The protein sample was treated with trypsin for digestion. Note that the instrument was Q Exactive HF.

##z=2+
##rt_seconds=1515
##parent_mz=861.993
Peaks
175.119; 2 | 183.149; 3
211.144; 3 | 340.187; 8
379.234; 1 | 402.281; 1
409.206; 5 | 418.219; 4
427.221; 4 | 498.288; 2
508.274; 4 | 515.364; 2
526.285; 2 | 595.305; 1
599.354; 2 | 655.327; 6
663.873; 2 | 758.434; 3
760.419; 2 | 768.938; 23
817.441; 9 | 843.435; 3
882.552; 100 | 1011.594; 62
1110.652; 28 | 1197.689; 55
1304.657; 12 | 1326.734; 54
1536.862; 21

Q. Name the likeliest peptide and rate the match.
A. SVPLESVEPAQAIVKR
How sure: 99%
Other candidates: -

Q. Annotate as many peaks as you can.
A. 175.119 y1 | 402.281 y3 | 515.364 y4 | 882.552 y8 | 1011.594 y9 | 1110.652 y10 | 1197.689 y11 | 599.354 y11++ | 1326.734 y12 | 663.873 y12++ | 1536.862 y14 | 768.938 y14++ | 526.285 b5 | 760.419 y14-NH3++ | 379.234 b4-H2O | 508.274 b5-H2O | 595.305 b6-H2O | 1304.657 b13-NH3 | 498.288 a5 | 183.149 internal PL-CO | 211.144 internal PL | 340.187 internal PLE | 427.221 internal PLES | 655.327 internal PLESVE

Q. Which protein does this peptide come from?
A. Glutamine amidotransferase type-2 domain-containing protein (PPAR00522_LOCUS19650, A0A7S0VRE8, Polytomella parva), residues 972 to 987; number of other genes with the same peptide: 2.

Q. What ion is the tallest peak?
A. m/z 882.552 is labelled y8, which refers to the last 8 residues (PAQAIVKR), charge 1+.

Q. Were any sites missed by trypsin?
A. Yes, 1; the enzyme did not cut after K15.